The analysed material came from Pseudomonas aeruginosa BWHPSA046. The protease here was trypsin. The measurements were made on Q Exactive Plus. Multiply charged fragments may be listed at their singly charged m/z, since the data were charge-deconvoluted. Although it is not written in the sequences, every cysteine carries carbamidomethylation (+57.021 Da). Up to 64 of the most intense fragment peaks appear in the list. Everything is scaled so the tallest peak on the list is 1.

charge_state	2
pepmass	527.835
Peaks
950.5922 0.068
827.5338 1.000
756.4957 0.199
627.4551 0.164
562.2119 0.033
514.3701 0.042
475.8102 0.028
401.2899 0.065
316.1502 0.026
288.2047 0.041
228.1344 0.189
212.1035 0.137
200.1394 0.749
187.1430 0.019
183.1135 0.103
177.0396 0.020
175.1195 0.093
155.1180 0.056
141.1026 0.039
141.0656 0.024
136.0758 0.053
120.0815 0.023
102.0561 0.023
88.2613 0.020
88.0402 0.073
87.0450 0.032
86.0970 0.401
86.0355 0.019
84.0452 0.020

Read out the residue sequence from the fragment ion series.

Precursor record: m/z 527.835 | charge 2+ | neutral mass 1053.655 Da.

The y ions, taken from the C-terminus, build up from water plus a proton (19.018):
y1 175.1195: +156.1017 = R
y2 288.2047: +113.0852 = L/I
y3 401.2899: +113.0852 = L/I
y4 514.3701: +113.0802 = L/I
y5 627.4551: +113.0850 = L/I
y6 756.4957: +129.0406 = E
y7 827.5338: +71.0381 = A
Step from the final y ion to the whole peptide (MH+): 227.13 = a gap consistent with A + R, or L/I + N, or Q + V

Partial sequence: [227.13]AELLLLR. Each L may be isoleucine.

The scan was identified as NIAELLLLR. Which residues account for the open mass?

The gap of 227.13 is NI, calculated 227.127.
Total: 1053.655 Da calculated, 1053.655 Da from the precursor.

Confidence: secure
Labelled peaks: 84.0452 imm E-H2O, 86.0970 imm L/I, 102.0561 imm E, 175.1195 y_1+, 200.1394 a_2+, 228.1344 b_2+, 288.2047 y_2+, 401.2899 y_3+, 514.3701 y_4+, 627.4551 y_5+, 756.4957 y_6+, 827.5338 y_7+